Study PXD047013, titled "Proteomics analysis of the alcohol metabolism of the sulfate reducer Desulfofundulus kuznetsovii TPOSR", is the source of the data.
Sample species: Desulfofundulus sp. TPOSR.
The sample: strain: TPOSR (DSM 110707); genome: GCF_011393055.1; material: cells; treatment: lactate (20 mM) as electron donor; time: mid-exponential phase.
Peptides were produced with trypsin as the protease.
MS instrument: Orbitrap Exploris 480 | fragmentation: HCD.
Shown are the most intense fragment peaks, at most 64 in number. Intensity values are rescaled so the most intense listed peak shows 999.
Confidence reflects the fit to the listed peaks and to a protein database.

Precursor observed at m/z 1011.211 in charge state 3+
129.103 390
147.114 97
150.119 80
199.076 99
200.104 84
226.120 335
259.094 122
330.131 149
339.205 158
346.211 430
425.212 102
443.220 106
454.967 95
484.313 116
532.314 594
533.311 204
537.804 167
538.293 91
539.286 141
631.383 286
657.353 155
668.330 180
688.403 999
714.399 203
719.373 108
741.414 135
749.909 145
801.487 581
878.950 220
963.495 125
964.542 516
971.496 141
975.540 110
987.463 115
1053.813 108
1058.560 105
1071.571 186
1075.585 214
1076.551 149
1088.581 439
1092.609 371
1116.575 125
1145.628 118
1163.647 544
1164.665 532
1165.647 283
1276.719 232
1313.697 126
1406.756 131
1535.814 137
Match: ELKIFTGNANPQLAEEIAQYLGVSVGAAK
Confidence: fairly confident, 90%
Mods: none
Chemical formula: C136H219N35O43
Calculated monoisotopic mass: 3030.6026 Da
Matched intensity: 67%
Bonds covered: 13 of 28
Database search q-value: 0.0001
Protein match: Ribose-phosphate pyrophosphokinase (prs, A0A1M6CUL5)
Precursor neutral mass: 3030.611 Da
Residues the ladder does not order: E1-I4, T6-N10, P11-Q12, L13-E16, G22-V23, S24-V25, G26-A28
Fragment matches: y1 = 147.114 | y4 = 346.211 | y6 = 532.314 | y8 = 688.403 | y9 = 801.487 | y10 = 964.542 | y11 = 1092.609 | y12 = 1163.647 | y13 = 1276.719 | b4 = 484.313 | b5 = 631.383 | b10 = 1088.581 | b12 = 1313.697 | b12++ = 657.353 | y1-H2O = 129.103 | y11-NH3 = 1075.585 | y11-H2O++ = 537.804 | y11-NH3++ = 538.293 | y12-H2O = 1145.628 | AQ internal = 200.104 | PQ internal = 226.120 | EE internal = 259.094 | AEE internal = 330.131 | PQL internal = 339.205 | PQLAE internal = 539.286 | PQLAEE internal = 668.330